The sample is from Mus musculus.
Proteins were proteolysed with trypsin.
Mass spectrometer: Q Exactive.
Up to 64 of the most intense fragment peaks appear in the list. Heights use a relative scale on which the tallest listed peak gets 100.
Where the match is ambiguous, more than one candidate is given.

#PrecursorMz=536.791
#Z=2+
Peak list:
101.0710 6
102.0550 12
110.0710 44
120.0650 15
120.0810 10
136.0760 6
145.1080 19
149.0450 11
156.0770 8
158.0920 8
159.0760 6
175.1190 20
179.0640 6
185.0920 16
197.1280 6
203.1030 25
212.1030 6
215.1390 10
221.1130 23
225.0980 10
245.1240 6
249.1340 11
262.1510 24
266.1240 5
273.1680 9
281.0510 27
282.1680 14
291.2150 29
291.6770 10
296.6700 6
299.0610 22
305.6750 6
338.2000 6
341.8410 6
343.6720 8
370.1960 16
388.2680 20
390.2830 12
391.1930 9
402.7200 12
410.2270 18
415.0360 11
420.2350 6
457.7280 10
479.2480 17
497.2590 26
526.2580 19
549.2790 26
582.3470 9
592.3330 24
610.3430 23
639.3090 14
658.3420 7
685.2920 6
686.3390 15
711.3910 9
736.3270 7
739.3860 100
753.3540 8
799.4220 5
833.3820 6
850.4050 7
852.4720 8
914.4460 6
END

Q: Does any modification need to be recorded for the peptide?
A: Yes, as follows: an iTRAQ 4-plex tag on the N-terminus.

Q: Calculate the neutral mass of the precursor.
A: That works out to 1071.567 Da: (m/z − 1.00728) × 2.

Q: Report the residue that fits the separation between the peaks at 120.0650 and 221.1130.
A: Here the gap is 101.0480, a match for threonine (T) with its residue mass of 101.0477.

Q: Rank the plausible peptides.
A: (itraq4)-HQSLEITT, secure

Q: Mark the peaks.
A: 739.3860 b(5); 110.0710 immonium H; 497.2590 b(3); 203.1030 y(2)-H2O; 592.3330 b(4)-H2O; 221.1130 y(2); 610.3430 b(4); 145.1080 whole tag; 410.2270 b(2); 479.2480 b(3)-H2O; 370.1960 b(5)²⁺; 120.0650 y(1); 282.1680 b(1); 102.0550 y(1)-H2O; 215.1390 int(IT); 582.3470 a(4); 711.3910 a(5); 852.4720 b(6); 197.1280 int(IT-H2O); 305.6750 b(4)²⁺; 101.0710 immonium Q; 296.6700 b(4)-H2O²⁺

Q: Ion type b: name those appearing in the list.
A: b1, b2, b3, b4, b5 and b6.

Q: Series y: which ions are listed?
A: y1 and y2.

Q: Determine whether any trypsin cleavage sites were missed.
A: No missed sites.

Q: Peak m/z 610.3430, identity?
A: The peak at m/z 610.3430 is assigned to b(4), which represents the first 4 residues (HQSL), charge 1+.